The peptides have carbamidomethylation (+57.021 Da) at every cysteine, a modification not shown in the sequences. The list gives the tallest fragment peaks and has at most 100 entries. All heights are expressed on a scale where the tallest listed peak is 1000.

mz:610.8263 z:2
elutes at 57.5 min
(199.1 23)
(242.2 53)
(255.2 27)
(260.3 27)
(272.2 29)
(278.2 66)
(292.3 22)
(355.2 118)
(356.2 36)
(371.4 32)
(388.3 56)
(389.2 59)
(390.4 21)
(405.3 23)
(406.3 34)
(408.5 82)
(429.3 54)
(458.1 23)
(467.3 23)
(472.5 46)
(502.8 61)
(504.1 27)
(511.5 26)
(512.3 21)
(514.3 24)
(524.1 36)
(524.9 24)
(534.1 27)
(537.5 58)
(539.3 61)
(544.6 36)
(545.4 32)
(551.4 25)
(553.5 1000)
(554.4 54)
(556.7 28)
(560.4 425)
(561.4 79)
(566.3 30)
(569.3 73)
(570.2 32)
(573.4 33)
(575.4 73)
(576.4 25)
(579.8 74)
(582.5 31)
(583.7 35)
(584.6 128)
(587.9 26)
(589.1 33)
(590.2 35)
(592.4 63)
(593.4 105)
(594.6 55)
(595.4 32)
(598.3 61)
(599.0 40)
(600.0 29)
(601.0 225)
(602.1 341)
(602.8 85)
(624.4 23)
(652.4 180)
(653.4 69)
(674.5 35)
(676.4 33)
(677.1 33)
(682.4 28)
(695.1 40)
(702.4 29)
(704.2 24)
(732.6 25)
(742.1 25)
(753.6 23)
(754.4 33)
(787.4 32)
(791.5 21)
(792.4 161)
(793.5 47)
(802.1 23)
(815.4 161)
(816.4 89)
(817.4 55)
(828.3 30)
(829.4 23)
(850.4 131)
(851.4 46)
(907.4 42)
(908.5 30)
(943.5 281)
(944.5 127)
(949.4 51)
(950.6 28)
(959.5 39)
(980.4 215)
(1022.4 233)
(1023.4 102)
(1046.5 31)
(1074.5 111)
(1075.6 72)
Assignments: 272.2: b2; 278.2: y2; 406.3: y3; 408.5: b7 2+; 539.3: b5; 553.5: y9 2+; 569.3: y4; 570.2: y4 isotope; 602.1: precursor-H2O 2+; 652.4: b6; 653.4: b6 isotope; 682.4: y5; 815.4: b7; 816.4: b7 isotope; 850.4: y7; 851.4: y7 isotope; 943.5: b8; 944.5: b8 isotope; 949.4: y8; 950.6: y8 isotope; 1074.5: b9; 1075.6: b9 isotope
Potential peptides:
1) DRVPALYQMK | 0.99
PTMs: none
Molecular formula: C54H89N15O15S
Calculated monoisotopic mass: 1219.6383 Da
Cleavages seen: 8 of 9
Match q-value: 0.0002
Precursor neutral mass: 1219.638 Da

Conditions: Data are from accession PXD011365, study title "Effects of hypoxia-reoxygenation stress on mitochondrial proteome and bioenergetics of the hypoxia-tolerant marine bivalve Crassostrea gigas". Sampled organism(s): Magallana gigas. The sample: material: gill mitochondria; extract: phosphoprotein-enriched mitochondrial proteins. Digestion of the proteins employed trypsin. Fragment ions were generated by CID. Fragment masses are of low resolution, good to about 0.5 m/z.